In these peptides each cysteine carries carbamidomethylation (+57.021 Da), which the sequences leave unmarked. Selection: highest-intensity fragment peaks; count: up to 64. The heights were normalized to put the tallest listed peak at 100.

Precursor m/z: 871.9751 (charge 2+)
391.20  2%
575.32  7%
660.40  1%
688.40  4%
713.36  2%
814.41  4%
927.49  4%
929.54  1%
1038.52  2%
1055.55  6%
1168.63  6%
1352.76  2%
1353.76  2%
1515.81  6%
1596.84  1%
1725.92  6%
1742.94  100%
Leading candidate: NLYK(prop)IQLTDHTNVK [0.90]
PTMs: propionylation on K4
Calculated mass: 1741.9363 Da
Explained intensity: 96%
Backbone bonds with an ion: 8 of 13
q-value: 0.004
Protein: Dipeptidyl peptidase 4 (Dpp4, P28843)
Taxon: Mus musculus
Ion assignments: 391.20 (b3); 575.32 (b4); 660.40 (a5); 688.40 (b5); 713.36 (y6); 814.41 (y7); 927.49 (y8); 929.54 (b7); 1038.52 (y9-NH3); 1055.55 (y9); 1168.63 (y10); 1352.76 (y11); 1353.76 (y11 isotope); 1515.81 (y12); 1596.84 (b13); 1742.94 (parent)

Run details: The biological source of the sample is Mus musculus. Recorded for this sample: material: kidney. For digestion, trypsin was used. Spectra from timsTOF Pro. Where isotope peaks gave a fragment's charge, it was converted to its singly charged m/z.